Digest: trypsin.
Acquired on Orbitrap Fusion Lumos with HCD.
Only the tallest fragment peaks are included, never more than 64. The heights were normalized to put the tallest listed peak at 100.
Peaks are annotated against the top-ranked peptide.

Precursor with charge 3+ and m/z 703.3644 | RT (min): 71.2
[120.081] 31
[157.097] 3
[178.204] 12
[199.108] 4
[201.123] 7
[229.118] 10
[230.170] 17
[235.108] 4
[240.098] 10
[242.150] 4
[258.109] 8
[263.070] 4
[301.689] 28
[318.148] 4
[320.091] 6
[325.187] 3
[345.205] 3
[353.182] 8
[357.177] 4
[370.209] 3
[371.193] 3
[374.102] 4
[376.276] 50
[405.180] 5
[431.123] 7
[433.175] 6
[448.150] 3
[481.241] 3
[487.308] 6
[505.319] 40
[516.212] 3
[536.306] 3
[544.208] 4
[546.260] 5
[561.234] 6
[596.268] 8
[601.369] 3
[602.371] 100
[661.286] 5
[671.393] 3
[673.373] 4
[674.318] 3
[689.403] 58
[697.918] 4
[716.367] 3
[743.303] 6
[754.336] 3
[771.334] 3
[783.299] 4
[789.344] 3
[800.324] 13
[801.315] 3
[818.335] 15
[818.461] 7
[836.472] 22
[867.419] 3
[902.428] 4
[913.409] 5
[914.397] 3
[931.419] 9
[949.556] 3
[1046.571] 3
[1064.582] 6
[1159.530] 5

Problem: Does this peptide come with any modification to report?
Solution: Yes; oxidation on M6 and a TMT 6/10/11-plex tag on K16.

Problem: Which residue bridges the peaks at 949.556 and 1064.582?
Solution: The interval measures 115.026 and matches aspartate (D), residue mass 115.027.

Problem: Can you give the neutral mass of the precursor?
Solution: First m/z − 1.00728, then × 3: 2107.071 Da.

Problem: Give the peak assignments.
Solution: 376.276 -> y1+ +K[+229.1629], 505.319 -> y2+ +E, 602.371 -> y3+ +P, 301.689 -> y3++, 689.403 -> y4+ +S, 345.205 -> y4++, 836.472 -> y5+ +F, 949.556 -> y6+ +L, 1064.582 -> y7+ +D, 258.109 -> b2+ +EQ, 371.193 -> b3+ +L, 818.335 -> b7+, 931.419 -> b8+ +L, 1159.530 -> b10+ +ID, 487.308 -> y2-H2O+, 671.393 -> y4-H2O+, 818.461 -> y5-H2O+, 1046.571 -> y7-H2O+, 240.098 -> b2-H2O+, 353.182 -> b3-H2O+, 481.241 -> b4-H2O+, 596.268 -> b5-H2O+, 743.303 -> b6-H2O+, 754.336 -> b7-CH4SO+, 800.324 -> b7-H2O+, 801.315 -> b7-NH3+, 867.419 -> b8-CH4SO+, 913.409 -> b8-H2O+, 914.397 -> b8-NH3+, 201.123 -> int ID-CO, 229.118 -> int ID, 235.108 -> int FS, 242.150 -> int QL, 263.070 -> int DM[+15.9949], 318.148 -> int M[+15.9949]GL, 320.091 -> int DM[+15.9949]G, 357.177 -> int LQD, 370.209 -> int QLQ, 433.175 -> int DM[+15.9949]GL, 448.150 -> int QDM[+15.9949]G, 120.081 -> immonium F, 230.170 -> intact tag

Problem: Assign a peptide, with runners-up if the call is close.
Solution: EQLQDM[+15.9949]GLIDLFSPEK[+229.1629] (very high)